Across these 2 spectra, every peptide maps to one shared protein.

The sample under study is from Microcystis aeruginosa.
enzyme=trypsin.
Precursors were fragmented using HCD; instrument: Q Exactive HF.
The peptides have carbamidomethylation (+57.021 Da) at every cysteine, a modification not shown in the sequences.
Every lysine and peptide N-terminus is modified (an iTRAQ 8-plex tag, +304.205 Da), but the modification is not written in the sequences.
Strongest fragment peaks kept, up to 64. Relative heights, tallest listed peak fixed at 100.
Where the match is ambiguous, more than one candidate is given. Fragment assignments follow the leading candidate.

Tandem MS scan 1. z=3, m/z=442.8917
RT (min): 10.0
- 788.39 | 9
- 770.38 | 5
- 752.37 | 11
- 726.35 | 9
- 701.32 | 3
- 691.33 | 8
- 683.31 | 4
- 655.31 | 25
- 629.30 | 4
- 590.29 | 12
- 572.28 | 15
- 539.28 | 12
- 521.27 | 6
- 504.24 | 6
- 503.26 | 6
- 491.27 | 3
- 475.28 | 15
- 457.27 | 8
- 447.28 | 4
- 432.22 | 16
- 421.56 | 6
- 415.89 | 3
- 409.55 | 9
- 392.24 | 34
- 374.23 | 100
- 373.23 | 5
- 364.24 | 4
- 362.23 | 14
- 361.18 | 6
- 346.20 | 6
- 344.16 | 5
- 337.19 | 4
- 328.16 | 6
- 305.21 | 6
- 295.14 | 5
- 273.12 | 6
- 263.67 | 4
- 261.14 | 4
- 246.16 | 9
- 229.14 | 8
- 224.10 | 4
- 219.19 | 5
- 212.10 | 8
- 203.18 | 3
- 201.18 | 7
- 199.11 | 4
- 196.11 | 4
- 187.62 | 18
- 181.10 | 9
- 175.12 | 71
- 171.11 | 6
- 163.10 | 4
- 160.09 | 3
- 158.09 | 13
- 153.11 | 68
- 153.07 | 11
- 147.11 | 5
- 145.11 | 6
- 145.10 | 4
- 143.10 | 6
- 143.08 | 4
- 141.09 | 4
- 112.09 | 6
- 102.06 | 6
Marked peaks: y1 +R = 175.12, y3 +AD = 361.18, y3²⁺ = 181.10, y4 +A = 432.22, y5 +A = 503.26, y6 +S = 590.29, y7 +T = 691.33, y8 +P = 788.39, b1 +S = 392.24, b2 +M(+15.99) = 539.28, y1-NH3 = 158.09, y2-NH3 = 273.12, y3-NH3 = 344.16, y6-H2O = 572.28, y8-H2O = 770.38, b2-CH4SO = 475.28, b2-H2O = 521.27, a1 = 364.24, prec-CH4SO³⁺ = 421.56, imm. R-NH3 = 112.09
Candidate peptides:
#1 SM(+15.99)PTSAAADR (99%)

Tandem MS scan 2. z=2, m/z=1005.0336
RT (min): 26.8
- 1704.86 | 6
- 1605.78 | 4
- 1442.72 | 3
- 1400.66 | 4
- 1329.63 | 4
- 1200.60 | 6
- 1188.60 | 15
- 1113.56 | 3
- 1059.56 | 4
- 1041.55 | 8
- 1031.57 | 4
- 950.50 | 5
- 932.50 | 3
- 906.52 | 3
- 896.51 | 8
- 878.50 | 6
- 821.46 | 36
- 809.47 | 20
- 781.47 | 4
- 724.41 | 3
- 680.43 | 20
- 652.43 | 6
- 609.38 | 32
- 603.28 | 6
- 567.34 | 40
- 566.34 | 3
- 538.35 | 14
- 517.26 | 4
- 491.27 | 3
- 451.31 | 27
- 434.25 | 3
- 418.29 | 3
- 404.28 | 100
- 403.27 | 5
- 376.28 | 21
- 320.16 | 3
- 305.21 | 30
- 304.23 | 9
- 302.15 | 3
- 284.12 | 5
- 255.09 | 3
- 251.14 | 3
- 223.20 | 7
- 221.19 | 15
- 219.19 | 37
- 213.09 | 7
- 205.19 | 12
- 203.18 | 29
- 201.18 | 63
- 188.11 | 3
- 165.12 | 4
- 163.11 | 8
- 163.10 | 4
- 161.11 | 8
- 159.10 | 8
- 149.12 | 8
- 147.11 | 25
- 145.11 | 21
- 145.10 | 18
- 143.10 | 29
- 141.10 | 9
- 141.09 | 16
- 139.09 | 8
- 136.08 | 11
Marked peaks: y1 +K = 451.31, y2 +S = 538.35, y3 +A = 609.38, y4 +D = 724.41, y5 +P = 821.46, y6 +E = 950.50, y7 +Y = 1113.56, y8 +S = 1200.60, y9 +E = 1329.63, y10 +L = 1442.72, y11 +Y = 1605.78, b1 +V = 404.28, b2 +Y = 567.34, b3 +L = 680.43, b4 +E = 809.47, b5 +S = 896.51, b6 +Y = 1059.56, b7 +E = 1188.60, b9 +PD = 1400.66, y6-H2O = 932.50, b5-H2O = 878.50, b6-H2O = 1041.55, a1 = 376.28, a3 = 652.43, a4 = 781.47, a6 = 1031.57, int. PD = 213.09, int. PDA = 284.12, imm. Y = 136.08, intact tag = 305.21
Candidate peptides:
#1 VYLESYEPDASK (99%)

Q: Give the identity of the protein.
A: phosphoglucomutase (alpha-D-glucose-1,6-bisphosphate-dependent) (MAE_52320, B0JY16).

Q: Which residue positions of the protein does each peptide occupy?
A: SMPTSAAADR (322-331), VYLESYEPDASK (498-509).

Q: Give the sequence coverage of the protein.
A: The protein has 544 residues and they cover 22 of them (4%).